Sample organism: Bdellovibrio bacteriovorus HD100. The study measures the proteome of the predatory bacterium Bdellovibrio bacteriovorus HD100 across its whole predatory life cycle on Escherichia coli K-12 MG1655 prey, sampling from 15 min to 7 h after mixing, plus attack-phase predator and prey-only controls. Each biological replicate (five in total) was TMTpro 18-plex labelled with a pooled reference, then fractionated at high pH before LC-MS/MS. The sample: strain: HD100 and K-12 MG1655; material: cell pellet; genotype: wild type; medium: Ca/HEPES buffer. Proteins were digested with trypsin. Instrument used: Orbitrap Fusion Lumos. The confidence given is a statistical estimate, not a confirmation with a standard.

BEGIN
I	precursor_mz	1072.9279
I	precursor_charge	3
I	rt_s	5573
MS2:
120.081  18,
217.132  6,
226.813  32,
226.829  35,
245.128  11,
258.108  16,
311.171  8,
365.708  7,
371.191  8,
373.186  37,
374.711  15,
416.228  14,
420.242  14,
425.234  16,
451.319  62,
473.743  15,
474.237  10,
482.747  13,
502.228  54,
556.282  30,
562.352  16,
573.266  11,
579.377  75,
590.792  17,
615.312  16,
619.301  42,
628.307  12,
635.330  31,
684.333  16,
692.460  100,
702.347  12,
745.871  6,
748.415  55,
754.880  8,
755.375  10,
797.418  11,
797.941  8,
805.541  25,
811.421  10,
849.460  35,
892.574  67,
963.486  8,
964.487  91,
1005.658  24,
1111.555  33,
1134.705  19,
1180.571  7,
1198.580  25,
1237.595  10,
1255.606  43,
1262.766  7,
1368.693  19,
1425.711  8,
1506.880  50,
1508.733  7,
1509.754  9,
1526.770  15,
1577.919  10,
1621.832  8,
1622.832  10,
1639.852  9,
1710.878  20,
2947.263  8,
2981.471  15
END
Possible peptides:
1. [TMTpro]-DNTLTDFSGLGTLAPFQEISIIQK[TMTpro], probability 0.99
PTMs: a TMTpro tag on the N-terminus and a TMTpro tag on K24
Intensity explained: 73%
Protein match: Outer membrane beta-barrel domain-containing protein (Bd0829, Q6MPL9)
Protein positions: 63-86
Measured neutral mass: 3215.762 Da
Order taken from the database: N2-T3, P15-F16
Fragment ions: [(120.081, "F immonium"), (217.132, "internal PF-28"), (245.128, "internal PF"), (258.108, "internal QE"), (371.191, "internal QEI"), (373.186, "internal PFQ"), (420.242, "b1"), (451.319, "y1"), (502.228, "internal PFQE"), (562.352, "y2-17"), (579.377, "y2"), (615.312, "internal PFQEI"), (635.330, "b3"), (692.460, "y3"), (702.347, "internal PFQEIS"), (748.415, "b4"), (805.541, "y4"), (849.460, "b5"), (892.574, "y5"), (964.487, "b6"), (1005.658, "y6"), (1111.555, "b7"), (1134.705, "y7"), (1180.571, "b8-18"), (1198.580, "b8"), (1237.595, "b9-18"), (1255.606, "b9"), (1262.766, "y8"), (1368.693, "b10"), (1425.711, "b11"), (1506.880, "y10"), (1526.770, "b12"), (1577.919, "y11"), (1621.832, "b13-18"), (1622.832, "b13-17"), (1639.852, "b13"), (1710.878, "b14")]